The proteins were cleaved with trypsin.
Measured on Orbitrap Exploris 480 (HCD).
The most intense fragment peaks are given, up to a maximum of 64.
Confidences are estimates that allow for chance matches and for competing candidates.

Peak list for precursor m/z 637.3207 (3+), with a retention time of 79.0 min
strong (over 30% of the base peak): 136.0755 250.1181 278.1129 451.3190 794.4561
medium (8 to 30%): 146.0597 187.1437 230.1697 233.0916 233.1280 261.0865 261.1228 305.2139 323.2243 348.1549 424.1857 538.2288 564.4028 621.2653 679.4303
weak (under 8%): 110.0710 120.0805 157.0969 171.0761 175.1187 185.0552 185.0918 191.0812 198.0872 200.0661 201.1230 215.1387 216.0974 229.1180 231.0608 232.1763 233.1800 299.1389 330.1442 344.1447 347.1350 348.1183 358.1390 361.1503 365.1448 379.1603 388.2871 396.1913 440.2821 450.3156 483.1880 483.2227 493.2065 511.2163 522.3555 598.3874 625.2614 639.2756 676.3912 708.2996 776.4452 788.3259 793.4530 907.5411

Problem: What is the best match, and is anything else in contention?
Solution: NYSPYYNTIDDLK[TMTpro]
Assignment confidence: 0.99

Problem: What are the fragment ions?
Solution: 136.08 is imm. Y, 157.10 is int SP-CO, 185.09 is int SP, 187.14 is int TI-CO, 198.09 is int NT-H2O, 201.12 is int ID-CO, 215.14 is int TI, 216.10 is int NT, 229.12 is int ID, 231.06 is int DD, 233.13 is int PY-CO, 250.12 is a2, 261.09 is b2-NH3, 261.12 is int PY, 278.11 is b2, 305.21 is cleaved tag, 330.14 is int YSP-H2O, 344.14 is int IDD, 347.14 is b3-H2O, 348.12 is b3-NH3, 348.15 is int YSP, 361.15 is int YNT-H2O, 365.14 is b3, 379.16 is int YNT, 424.19 is int PYY, 451.32 is y1, 511.22 is int YSPY, 538.23 is int PYYN, 564.40 is y2, 625.26 is b5, 639.28 is int PYYNT, 679.43 is y3, 776.45 is y4-H2O, 788.33 is b6, 794.46 is y4, 907.54 is y5

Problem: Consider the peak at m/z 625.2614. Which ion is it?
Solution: mz=625.2614; ion=b5; description=the first 5 residues (NYSPY), charge 1+

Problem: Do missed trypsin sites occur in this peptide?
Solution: None present.

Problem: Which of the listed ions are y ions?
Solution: y1, y2, y3, y4 and y5.